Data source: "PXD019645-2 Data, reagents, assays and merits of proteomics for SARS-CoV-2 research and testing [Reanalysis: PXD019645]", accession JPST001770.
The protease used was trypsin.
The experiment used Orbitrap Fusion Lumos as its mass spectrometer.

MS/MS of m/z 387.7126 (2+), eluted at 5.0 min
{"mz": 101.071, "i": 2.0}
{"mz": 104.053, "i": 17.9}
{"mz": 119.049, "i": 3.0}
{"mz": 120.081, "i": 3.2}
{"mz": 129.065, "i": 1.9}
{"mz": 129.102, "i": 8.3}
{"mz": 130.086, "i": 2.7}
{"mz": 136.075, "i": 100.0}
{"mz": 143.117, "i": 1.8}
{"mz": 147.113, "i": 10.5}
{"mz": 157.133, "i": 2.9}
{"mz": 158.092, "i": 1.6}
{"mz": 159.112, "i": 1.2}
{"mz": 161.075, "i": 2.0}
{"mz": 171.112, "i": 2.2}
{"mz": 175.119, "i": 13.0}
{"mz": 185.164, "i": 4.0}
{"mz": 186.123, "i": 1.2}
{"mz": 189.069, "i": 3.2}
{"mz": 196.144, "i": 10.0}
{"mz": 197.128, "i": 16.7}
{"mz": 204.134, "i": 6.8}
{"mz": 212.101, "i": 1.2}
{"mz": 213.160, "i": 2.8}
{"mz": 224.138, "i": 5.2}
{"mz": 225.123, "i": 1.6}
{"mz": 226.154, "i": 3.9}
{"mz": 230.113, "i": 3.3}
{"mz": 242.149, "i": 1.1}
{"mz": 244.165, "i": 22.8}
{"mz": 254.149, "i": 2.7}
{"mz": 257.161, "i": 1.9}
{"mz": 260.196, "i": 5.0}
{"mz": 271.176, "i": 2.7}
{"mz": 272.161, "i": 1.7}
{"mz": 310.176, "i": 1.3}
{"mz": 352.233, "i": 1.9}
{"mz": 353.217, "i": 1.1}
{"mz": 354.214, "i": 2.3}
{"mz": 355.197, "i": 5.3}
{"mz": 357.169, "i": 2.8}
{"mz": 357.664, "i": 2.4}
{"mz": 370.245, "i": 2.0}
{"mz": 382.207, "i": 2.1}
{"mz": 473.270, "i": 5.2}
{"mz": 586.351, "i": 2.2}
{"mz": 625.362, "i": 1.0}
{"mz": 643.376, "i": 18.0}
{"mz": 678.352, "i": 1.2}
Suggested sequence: MGLTQPK, 99%
Mods: none
Formula: C33H59N9O10S
Calculated monoisotopic mass: 773.4106 Da
Precursor error: +0.1 ppm
Bond coverage: 5 of 6
Stretches of unproven order: T4-Q5
Marked peaks:
244.165: y2
643.376: y6
104.053: immonium M
147.113: y1
129.102: y1-H2O
355.197: y3-NH3
473.270: y4
226.154: y2-H2O
189.069: b2
130.086: y1-NH3
254.149: internal-GLT-H2O
354.214: y3-H2O
586.351: y5
161.075: a2
101.071: immonium Q
272.161: internal-GLT
625.362: y6-H2O